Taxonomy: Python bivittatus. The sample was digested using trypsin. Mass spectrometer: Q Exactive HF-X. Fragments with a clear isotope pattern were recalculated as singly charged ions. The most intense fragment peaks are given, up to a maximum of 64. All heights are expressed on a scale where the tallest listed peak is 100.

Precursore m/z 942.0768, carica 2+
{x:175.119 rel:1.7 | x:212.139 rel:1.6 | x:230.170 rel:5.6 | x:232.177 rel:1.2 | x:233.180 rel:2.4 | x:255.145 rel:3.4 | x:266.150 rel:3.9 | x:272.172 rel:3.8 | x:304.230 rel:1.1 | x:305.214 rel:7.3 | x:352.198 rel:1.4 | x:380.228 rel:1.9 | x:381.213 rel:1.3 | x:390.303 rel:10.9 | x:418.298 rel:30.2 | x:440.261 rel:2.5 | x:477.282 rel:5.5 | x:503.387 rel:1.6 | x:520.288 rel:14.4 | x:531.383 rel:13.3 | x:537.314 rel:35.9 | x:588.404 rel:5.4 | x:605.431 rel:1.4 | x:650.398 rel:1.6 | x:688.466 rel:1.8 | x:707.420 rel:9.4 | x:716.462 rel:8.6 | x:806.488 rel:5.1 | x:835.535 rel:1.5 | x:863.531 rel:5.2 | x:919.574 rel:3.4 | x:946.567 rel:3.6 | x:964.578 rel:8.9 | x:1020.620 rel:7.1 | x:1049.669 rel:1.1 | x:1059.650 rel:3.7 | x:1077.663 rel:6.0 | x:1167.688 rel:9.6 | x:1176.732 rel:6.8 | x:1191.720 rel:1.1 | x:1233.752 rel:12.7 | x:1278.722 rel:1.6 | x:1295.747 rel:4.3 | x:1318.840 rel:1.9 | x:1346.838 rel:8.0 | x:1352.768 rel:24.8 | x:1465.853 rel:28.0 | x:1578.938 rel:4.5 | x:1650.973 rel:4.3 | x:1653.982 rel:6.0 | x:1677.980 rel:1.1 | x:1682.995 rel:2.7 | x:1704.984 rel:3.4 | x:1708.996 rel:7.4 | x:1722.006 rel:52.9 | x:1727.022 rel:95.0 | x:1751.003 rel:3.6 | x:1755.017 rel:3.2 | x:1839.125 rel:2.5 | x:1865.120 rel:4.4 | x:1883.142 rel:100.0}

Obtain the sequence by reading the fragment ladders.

The neutral mass calculated from the precursor m/z 942.0768 and charge 2+ is 1882.139 Da.

y series, read from the C-terminus, starting from water plus a proton (19.018):
y1 175.119: +156.101 = R
y2 272.172: +97.053 = P
y4 440.261: +168.089 = a gap that could be A + P
y5 537.314: +97.053 = P
y6 650.398: +113.084 = L/I
y7 707.420: +57.022 = G
y8 806.488: +99.068 = V
y9 919.574: +113.086 = L/I
y10 1020.620: +101.046 = T
y11 1167.688: +147.068 = F
y12 1295.747: +128.059 = Q
y13 1352.768: +57.021 = G
y14 1465.853: +113.085 = L/I
Last y ion to MH+: 417.29 = L/I with the terminal +304.21

Beginning at a proton (1.007), read the b ions from the N-terminus:
b1 418.298: +417.291 = L/I with the terminal +304.21
b2 531.383: +113.085 = L/I
b3 588.404: +57.021 = G
b4 716.462: +128.058 = Q
b5 863.531: +147.069 = F
b6 964.578: +101.047 = T
b7 1077.663: +113.085 = L/I
b8 1176.732: +99.069 = V
b9 1233.752: +57.020 = G
b10 1346.838: +113.086 = L/I

The steps fix (tmtpro)-LLGQFTLVGLP[168.089]PR, where a mass stands for residues that they leave open. Each L may be isoleucine.

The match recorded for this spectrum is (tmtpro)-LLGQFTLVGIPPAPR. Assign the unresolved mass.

PA weighs 168.090, for the gap of 168.089.
The whole peptide comes to 1882.136 Da, against 1882.139 measured.

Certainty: very strong
Peak labels: 175.119 y1, 272.172 y2, 440.261 y4, 537.314 y5, 650.398 y6, 707.420 y7, 806.488 y8, 919.574 y9, 1020.620 y10, 1167.688 y11, 1295.747 y12, 1352.768 y13, 1465.853 y14, 418.298 b1, 531.383 b2, 588.404 b3, 716.462 b4, 863.531 b5, 964.578 b6, 1077.663 b7, 1176.732 b8, 1233.752 b9, 1346.838 b10, 255.145 y2-NH3, 520.288 y5-NH3, 1278.722 y12-NH3, 946.567 b6-H2O, 1059.650 b7-H2O, 390.303 a1, 503.387 a2, 688.466 a4, 835.535 a5, 1049.669 a7, 1318.840 a10, 1883.142 parent, 266.150 int PPA, 305.214 cleaved tag